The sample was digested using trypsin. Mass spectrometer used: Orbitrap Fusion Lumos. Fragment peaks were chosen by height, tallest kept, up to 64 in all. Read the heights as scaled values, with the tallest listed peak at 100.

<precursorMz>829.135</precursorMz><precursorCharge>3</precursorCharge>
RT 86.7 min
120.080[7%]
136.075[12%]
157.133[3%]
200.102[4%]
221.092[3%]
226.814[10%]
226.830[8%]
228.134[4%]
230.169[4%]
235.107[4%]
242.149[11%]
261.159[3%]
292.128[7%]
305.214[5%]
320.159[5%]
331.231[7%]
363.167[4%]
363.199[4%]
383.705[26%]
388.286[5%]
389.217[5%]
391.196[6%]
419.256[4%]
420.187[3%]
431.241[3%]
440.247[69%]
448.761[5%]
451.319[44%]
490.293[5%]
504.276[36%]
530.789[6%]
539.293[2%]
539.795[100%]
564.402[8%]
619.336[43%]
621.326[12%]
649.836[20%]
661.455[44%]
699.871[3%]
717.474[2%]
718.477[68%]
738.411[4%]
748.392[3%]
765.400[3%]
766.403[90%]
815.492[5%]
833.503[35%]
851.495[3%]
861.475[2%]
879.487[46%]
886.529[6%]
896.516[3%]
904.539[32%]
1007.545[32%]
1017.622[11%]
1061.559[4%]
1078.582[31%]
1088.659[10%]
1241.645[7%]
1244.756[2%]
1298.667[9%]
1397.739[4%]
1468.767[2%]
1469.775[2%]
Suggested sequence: (+304.21)-NAEFLQAYGVAIADGPLK(+304.21)
Match probability: 99%
Modified residues: a TMTpro tag on the N-terminus and a TMTpro tag on K18
Formula: C102[13C]14H183N23[15N]4O32
Explained intensity: 67%
Backbone bonds with an ion: 17 of 17
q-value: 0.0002
Neutral mass: 2484.383 Da
Order not shown by the fragments: none
Assignments: b4+ at 766.403; y4+ at 718.477; b5+ at 879.487; y1+ at 451.319; y3+ at 661.455; b3+ at 619.336; y5+ at 833.503; y6+ at 904.539; b6+ at 1007.545; b7+ at 1078.582; Imm-Y at 136.075; internal LQ at 242.149; y7+ at 1017.622; y8+ at 1088.659; b9+ at 1298.667; y2+ at 564.402; Imm-F at 120.080; b8+ at 1241.645; y3++ at 331.231; internal AYG at 292.128; internal AYGV at 391.196; y6-H2O+ at 886.529; internal YGV at 320.159; b2+ at 490.293; internal FLQ at 389.217; y5-H2O+ at 815.492; intact tag at 305.214; internal QA at 200.102; a4+ at 738.411; internal GVA at 228.134; b1+ at 419.256; internal AY at 235.107; internal QAY at 363.167; b10+ at 1397.739; b7-NH3+ at 1061.559; internal YG at 221.092; b4-H2O+ at 748.392; internal QAYG at 420.187; internal FL at 261.159; y14-H2O++ at 851.495; b5-H2O+ at 861.475; b11+ iso1 at 1469.775; y10+ at 1244.756; b11+ at 1468.767